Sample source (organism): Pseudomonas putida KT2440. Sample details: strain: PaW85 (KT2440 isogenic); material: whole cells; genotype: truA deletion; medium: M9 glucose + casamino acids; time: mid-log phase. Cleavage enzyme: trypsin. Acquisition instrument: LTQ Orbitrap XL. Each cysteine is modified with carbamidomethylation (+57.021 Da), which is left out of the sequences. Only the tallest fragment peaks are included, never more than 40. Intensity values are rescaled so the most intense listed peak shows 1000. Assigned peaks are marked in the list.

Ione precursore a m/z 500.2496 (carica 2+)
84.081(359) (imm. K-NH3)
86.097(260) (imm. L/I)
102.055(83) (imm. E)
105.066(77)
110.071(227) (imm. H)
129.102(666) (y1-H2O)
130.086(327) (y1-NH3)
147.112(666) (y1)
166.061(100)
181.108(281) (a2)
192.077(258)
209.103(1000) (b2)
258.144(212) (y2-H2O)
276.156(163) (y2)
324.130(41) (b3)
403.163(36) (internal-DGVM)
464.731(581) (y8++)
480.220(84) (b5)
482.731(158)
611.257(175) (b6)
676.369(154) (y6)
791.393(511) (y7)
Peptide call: AHDGVMIEK (0.99)
Precursor error: -0.9 ppm
Bond coverage: 7 of 8
Taxon: Pseudomonas putida
Observed mass: 998.485 Da